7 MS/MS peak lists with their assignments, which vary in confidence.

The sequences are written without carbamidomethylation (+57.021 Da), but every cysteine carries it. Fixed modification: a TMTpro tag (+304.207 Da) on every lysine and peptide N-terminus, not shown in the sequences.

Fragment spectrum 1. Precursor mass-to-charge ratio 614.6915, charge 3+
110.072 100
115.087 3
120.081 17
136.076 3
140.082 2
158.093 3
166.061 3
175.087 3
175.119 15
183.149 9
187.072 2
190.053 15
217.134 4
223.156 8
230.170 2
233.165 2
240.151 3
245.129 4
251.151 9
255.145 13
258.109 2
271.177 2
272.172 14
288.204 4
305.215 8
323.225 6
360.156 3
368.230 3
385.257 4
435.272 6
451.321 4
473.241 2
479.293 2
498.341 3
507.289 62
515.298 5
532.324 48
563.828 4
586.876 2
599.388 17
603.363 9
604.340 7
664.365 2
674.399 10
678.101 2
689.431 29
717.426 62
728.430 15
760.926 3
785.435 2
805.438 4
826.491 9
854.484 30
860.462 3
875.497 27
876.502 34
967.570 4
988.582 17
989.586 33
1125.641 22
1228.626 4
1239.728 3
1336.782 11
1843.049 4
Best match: W(+15.99)PIHLFETLLPR (prob. 0.75); else something else (prob. 0.25)
Peak annotations:
* 110.072 = imm(H)
* 717.426 = b3
* 507.289 = b1
* 854.484 = b4
* 689.431 = a3
* 875.497 = y7
* 1125.641 = y9
* 988.582 = y8
* 120.081 = imm(F)
* 599.388 = y5
* 728.430 = y6
* 175.119 = y1
* 272.172 = y2
* 255.145 = y2-NH3
* 826.491 = a4
* 251.151 = internal IH
* 305.215 = whole tag
* 223.156 = internal IH-CO
* 604.340 = b2
* 967.570 = b5
* 385.257 = y3
* 158.093 = y1-NH3
* 368.230 = y3-NH3
* 498.341 = y4
* 479.293 = a1

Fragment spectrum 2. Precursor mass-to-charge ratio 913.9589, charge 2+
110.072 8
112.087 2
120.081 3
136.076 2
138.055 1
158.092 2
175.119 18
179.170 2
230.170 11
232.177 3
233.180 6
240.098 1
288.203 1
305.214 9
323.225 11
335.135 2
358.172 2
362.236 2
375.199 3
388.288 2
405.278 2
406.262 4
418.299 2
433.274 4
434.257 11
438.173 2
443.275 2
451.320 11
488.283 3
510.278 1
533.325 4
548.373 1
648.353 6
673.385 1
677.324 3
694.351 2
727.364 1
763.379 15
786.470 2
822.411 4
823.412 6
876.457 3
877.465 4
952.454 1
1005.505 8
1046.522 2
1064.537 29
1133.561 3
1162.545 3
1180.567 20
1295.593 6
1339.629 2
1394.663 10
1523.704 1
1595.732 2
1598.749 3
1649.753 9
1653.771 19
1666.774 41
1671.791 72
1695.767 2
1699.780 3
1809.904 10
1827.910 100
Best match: EVDDLEQW(+3.99)ISER (prob. 0.85); else something else (prob. 0.15)
Mods: oxidation to kynurenine on W8
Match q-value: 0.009
Source protein: Spectrin beta chain (SPTBN2, A0A9F2QZA9)
Organism: Python bivittatus
Order not fixed by the main ion series: W8-E11
Peak annotations:
* 1064.537 = y8
* 175.119 = y1
* 763.379 = b4
* 434.257 = b1
* 305.214 = whole tag
* 1005.505 = b6
* 648.353 = b3
* 822.411 = y6
* 406.262 = a1
* 533.325 = b2
* 1133.561 = b7
* 1162.545 = y9-NH3
* 876.457 = b5
* 677.324 = y5-NH3
* 1046.522 = y8-H2O
* 694.351 = y5
* 158.092 = y1-NH3
* 112.087 = imm(R-NH3)

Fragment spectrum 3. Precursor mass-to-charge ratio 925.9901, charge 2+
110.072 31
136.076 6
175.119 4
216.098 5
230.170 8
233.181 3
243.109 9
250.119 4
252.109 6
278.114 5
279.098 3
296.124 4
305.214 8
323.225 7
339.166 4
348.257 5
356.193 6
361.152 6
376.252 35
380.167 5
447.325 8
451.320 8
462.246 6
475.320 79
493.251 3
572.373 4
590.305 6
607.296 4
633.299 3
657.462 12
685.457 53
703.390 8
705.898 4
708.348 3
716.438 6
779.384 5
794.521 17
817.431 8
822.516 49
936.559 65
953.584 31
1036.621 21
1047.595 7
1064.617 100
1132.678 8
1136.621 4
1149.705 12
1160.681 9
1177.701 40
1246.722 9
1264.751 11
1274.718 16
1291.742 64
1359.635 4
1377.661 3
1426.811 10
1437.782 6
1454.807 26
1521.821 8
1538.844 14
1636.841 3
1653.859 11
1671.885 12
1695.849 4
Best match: AVPLHNQLNYTNY (prob. 0.99)
Mods: only the fixed ones
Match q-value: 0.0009
Source protein: Zona occludens protein 1 (TJP1, A0A9F5IN09)
Organism: Python bivittatus
Order not fixed by the main ion series: N12-Y13
Peak annotations:
* 1064.617 = b7
* 475.320 = b2
* 936.559 = b6
* 1291.742 = b9
* 685.457 = b4
* 822.516 = b5
* 1177.701 = b8
* 376.252 = b1
* 110.072 = imm(H)
* 1454.807 = b10
* 1036.621 = a7
* 794.521 = a5
* 1274.718 = b9-NH3
* 657.462 = a4
* 1149.705 = a8
* 1426.811 = a10
* 1160.681 = b8-NH3
* 243.109 = internal NQ
* 447.325 = a2
* 305.214 = whole tag
* 703.390 = internal PLHNQL
* 1047.595 = b7-NH3
* 356.193 = internal NQL
* 1437.782 = b10-NH3
* 252.109 = internal HN
* 136.076 = imm(Y)
* 590.305 = internal PLHNQ
* 462.246 = internal PLHN
* 278.114 = y2-H2O
* 380.167 = internal HNQ
* 216.098 = internal TN
* 348.257 = a1
* 572.373 = b3
* 1359.635 = y11-NH3
* 296.124 = y2
* 279.098 = y2-NH3
* 493.251 = internal LHNQ

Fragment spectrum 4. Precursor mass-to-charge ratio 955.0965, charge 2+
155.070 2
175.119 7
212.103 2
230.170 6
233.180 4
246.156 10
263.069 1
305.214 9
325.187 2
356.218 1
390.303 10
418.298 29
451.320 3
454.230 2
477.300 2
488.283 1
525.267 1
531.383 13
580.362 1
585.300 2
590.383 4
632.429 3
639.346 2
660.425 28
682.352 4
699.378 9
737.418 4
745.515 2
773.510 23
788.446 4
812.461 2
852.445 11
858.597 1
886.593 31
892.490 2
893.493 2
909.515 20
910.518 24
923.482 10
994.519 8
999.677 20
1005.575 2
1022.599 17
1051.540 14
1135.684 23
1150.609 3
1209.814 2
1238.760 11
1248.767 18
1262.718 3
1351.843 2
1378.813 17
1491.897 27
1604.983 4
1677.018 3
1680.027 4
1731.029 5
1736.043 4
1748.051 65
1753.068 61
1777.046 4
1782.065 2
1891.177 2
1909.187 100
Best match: LLEILLPLPNLEAR isolated at M+1 (prob. 0.99)
Mods: only the fixed ones
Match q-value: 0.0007
Source protein: Fatty acid synthase (FASN, A0A9F2R282)
Organism: Python bivittatus
Order not fixed by the main ion series: P9-N10, L11-E12
Peak annotations:
* 886.593 = b5
* 418.298 = b1
* 660.425 = b3
* 910.518 = y8 isotope
* 773.510 = b4
* 1135.684 = y10
* 999.677 = b6
* 909.515 = y8
* 1248.767 = y11
* 1022.599 = y9
* 531.383 = b2
* 246.156 = y2
* 390.303 = a1
* 699.378 = y6
* 305.214 = whole tag
* 175.119 = y1
* 682.352 = y6-NH3
* 632.429 = a3
* 1209.814 = b8
* 745.515 = a4
* 893.493 = y8-NH3 isotope
* 454.230 = internal PNLE
* 325.187 = internal LPN
* 812.461 = y7
* 585.300 = y5-NH3
* 892.490 = y8-NH3
* 1005.575 = y9-NH3
* 488.283 = y4
* 858.597 = a5
* 525.267 = internal PNLEA
* 356.218 = internal LEI

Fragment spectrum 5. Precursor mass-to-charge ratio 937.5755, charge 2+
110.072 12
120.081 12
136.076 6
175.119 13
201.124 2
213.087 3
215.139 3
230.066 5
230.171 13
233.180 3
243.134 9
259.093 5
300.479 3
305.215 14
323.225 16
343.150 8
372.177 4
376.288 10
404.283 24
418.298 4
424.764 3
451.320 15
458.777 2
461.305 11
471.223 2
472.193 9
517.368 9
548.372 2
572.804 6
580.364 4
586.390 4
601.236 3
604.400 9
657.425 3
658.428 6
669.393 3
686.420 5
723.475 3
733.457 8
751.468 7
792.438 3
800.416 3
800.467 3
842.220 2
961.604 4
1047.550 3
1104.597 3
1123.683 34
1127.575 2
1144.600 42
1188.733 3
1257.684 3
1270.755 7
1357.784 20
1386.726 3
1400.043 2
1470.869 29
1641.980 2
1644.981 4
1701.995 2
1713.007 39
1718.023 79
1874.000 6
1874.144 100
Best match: VLSFPLLNPSLITR (prob. 0.99)
Mods: only the fixed ones
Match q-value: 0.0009
Source protein: RING finger protein 214 (RNF214, A0A9F2REE9)
Organism: Python bivittatus
Order not fixed by the main ion series: P5-L6, P9-T13
Peak annotations:
* 1874.144 = parent
* 1123.683 = y10
* 1470.869 = y13
* 404.283 = b1
* 1357.784 = y12
* 305.215 = whole tag
* 175.119 = y1
* 120.081 = imm(F)
* 376.288 = a1
* 517.368 = b2
* 604.400 = b3
* 733.457 = b4-H2O
* 1270.755 = y11
* 751.468 = b4
* 686.420 = y6
* 586.390 = b3-H2O
* 961.604 = b6
* 800.467 = y7
* 1188.733 = b8
* 723.475 = a4
* 669.393 = y6-NH3

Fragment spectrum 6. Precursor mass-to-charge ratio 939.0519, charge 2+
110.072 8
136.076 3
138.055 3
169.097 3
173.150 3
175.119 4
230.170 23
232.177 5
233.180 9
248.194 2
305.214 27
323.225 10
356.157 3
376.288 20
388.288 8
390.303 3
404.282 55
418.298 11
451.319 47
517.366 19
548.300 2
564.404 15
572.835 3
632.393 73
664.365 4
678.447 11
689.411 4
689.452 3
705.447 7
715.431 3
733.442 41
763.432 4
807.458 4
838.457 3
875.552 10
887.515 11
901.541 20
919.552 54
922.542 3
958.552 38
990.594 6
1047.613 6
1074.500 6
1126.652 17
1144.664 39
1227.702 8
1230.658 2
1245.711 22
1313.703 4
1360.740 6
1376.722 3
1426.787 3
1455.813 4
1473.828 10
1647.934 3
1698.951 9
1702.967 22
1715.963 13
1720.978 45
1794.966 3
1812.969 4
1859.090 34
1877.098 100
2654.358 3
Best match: VLDTPGAP(+15.99)QNLK (prob. 0.75); else something else (prob. 0.25)
Peak annotations:
* 1877.098 = parent
* 632.393 = b3
* 404.282 = b1
* 919.552 = y5
* 451.319 = y1
* 733.442 = b4
* 1144.664 = y8
* 958.552 = b7
* 305.214 = whole tag
* 1245.711 = y9
* 376.288 = a1
* 517.366 = b2
* 564.404 = y2
* 678.447 = y3
* 887.515 = b6
* 1473.828 = y11
* 1227.702 = y9-H2O
* 705.447 = a4
* 1047.613 = y7
* 990.594 = y6
* 1360.740 = y10
* 1455.813 = y11-H2O
* 1313.703 = b10
* 572.835 = y8^2+
* 1426.787 = b11
* 715.431 = b4-H2O
* 356.157 = internal P(+15.99)QN

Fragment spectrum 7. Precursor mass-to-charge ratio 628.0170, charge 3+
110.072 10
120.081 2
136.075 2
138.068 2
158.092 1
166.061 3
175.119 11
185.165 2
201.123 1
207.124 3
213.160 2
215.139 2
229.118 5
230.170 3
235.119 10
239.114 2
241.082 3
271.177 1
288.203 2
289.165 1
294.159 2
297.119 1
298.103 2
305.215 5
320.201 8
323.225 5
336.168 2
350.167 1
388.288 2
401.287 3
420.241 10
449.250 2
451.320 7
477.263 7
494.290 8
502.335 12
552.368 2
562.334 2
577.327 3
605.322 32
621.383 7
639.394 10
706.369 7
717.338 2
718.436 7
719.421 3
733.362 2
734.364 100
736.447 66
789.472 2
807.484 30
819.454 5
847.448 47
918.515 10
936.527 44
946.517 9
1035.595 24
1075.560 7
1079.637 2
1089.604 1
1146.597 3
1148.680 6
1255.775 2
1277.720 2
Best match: N(+0.98)GQELVEAPHTLIR (prob. 0.99)
Mods: deamidation on N1
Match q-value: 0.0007
Source protein: Obscurin-like protein 1 (OBSL1, A0A9F2R4A6)
Organism: Python bivittatus
Order not fixed by the main ion series: none
Peak annotations:
* 734.364 = b4
* 736.447 = y6
* 847.448 = b5
* 936.527 = y8
* 605.322 = b3
* 807.484 = y7
* 1035.595 = y9
* 502.335 = y4
* 175.119 = y1
* 639.394 = y5
* 110.072 = imm(H)
* 918.515 = y8-H2O
* 235.119 = internal PH
* 420.241 = b1
* 946.517 = b6
* 320.201 = y5^2+
* 621.383 = y5-H2O
* 706.369 = a4
* 718.436 = y6-H2O
* 477.263 = b2
* 1075.560 = b7
* 1148.680 = y10
* 305.215 = whole tag
* 229.118 = internal VE
* 819.454 = a5
* 401.287 = y3
* 577.327 = a3
* 719.421 = y6-NH3
* 207.124 = internal PH-CO
* 1146.597 = b8
* 185.165 = internal LV-CO
* 288.203 = y2
* 562.334 = internal PHTLI
* 1277.720 = y11
* 717.338 = b4-NH3
* 336.168 = internal PHT
* 213.160 = internal LV
* 215.139 = internal TL
* 789.472 = y7-H2O
* 239.114 = internal HT
* 449.250 = internal PHTL
* 201.123 = internal VE-CO
* 271.177 = y2-NH3
* 158.092 = y1-NH3

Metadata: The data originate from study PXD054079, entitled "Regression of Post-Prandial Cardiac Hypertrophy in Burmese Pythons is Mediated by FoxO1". The sample is from Python bivittatus. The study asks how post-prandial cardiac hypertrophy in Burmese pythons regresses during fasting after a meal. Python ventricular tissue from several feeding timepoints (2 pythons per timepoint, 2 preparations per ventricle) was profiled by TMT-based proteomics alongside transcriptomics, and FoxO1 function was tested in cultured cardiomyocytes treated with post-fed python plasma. Proteolysis: trypsin. The instrument was Q Exactive HF-X. Fragment peaks have been charge-reduced to 1+ wherever their charge could be determined.